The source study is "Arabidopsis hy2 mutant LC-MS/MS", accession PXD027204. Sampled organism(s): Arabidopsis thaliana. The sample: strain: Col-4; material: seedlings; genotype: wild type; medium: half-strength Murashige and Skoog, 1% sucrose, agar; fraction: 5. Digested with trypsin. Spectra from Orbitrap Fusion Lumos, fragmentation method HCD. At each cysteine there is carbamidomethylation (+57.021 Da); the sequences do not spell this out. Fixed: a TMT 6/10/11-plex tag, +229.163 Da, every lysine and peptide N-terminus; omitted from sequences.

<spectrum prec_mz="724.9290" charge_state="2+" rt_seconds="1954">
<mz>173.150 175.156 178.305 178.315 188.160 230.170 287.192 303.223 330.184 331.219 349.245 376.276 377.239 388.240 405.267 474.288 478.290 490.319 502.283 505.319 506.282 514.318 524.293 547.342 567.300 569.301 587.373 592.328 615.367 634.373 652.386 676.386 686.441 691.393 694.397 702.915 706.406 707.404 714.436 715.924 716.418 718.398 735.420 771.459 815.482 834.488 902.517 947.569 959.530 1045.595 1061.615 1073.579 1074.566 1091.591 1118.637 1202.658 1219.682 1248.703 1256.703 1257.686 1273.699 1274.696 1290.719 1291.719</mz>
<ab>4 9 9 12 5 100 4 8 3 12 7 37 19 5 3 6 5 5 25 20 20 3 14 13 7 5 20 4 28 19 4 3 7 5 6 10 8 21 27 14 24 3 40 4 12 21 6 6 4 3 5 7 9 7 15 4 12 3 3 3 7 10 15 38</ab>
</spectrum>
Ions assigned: 230.170 intact tag | 303.223 a1 | 331.219 b1 | 376.276 y1 | 388.240 b2 | 474.288 y7^2 | 490.319 y2 | 502.283 b3 | 547.342 y3 | 587.373 a4 | 615.367 b4 | 634.373 y4 | 686.441 a5 | 714.436 b5 | 715.924 prec-H2O^2 | 716.418 prec-NH3^2 | 718.398 y5-NH3 | 735.420 y5 | 815.482 b6 | 834.488 y6 | 902.517 b7 | 947.569 y7 | 959.530 b8 | 1061.615 y8 | 1073.579 b9 | 1118.637 y9
Proposed peptide: TGNLVTSGNK
P(correct): 99%
PTMs: only the fixed ones | Precursor mass error: +2.4 ppm | Matched intensity: 59% | Cleavages seen: 9 of 9 | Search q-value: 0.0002